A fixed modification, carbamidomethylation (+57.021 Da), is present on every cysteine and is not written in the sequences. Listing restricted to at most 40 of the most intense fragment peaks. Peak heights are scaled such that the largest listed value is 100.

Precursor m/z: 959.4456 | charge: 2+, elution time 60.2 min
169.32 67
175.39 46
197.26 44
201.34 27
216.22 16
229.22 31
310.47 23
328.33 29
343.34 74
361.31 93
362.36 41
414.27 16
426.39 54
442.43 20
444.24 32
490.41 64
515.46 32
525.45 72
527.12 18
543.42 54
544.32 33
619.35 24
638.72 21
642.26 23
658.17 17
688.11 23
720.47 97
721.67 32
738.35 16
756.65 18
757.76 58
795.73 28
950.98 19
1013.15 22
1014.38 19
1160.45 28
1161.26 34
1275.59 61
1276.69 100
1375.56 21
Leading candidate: VPMN(deam)TVDFGHVTEEWR [75%]; or VPMNTVDFGHVTEEWR isolated at M+1 [5%]
Observed mass: 1916.877 Da
Labelled peaks (top candidate): 175.39 [y_1+ +R] | 361.31 [y_2+ +W] | 490.41 [y_3+ +E] | 619.35 [y_4+ +E] | 720.47 [y_5+ +T] | 1275.59 [y_10+] | 638.72 [y_10++] | 688.11 [y_11++ +V] | 738.35 [y_12++ +T] | 197.26 [b_2+ +VP] | 328.33 [b_3+ +M] | 343.34 [y_2-H2O+] | 169.32 [a_2+] | 721.67 [y_5+ isotope]

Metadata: The biological material was derived from Mus musculus. Conditions of this sample: material: retina; genotype: RhoP23H/WT heterozygous; health: retinitis pigmentosa model (autosomal dominant). The proteins had been digested by trypsin. The instrument in this experiment was Orbitrap Fusion Lumos; ions were fragmented by HCD. Low-resolution MS/MS; allow 0.5 m/z on fragment masses.